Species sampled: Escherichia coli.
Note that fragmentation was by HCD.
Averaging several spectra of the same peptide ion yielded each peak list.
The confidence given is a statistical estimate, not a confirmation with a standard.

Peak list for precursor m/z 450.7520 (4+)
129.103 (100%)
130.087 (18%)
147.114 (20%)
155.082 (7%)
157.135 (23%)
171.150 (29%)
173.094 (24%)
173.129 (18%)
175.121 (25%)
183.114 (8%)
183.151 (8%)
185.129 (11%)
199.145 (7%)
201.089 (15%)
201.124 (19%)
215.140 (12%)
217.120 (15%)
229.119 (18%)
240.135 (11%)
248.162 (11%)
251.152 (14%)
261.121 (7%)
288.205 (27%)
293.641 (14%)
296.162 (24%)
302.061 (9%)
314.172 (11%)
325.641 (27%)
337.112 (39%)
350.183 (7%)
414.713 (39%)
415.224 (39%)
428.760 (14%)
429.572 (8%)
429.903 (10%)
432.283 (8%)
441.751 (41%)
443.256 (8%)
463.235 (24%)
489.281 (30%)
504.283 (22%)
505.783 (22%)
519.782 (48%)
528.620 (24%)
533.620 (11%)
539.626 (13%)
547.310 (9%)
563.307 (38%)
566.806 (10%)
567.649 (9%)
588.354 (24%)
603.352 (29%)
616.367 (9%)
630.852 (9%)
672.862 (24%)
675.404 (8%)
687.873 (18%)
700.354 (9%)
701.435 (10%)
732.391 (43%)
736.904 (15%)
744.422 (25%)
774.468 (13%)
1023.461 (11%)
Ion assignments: y1 +K at 147.114, y2 +T at 248.162, y4 +AL at 432.283, y5 +D at 547.310, y6 +K at 675.404, y7 +V at 774.468, y13++ at 672.862, y14++ +K at 736.904, y16+++ +VE at 567.649, b2 +VV at 199.145, b11++ at 563.307, y1-H2O at 129.103, y1-NH3 at 130.087, y8-NH3++ at 443.256, a2 at 171.150
Potential peptides:
#1 VVEKADNAAQVKDALTK [secure, 99%]
Modifications: none
Cleavages seen: 10 of 16
Stretches of unproven order: A5-Q10, A14-L15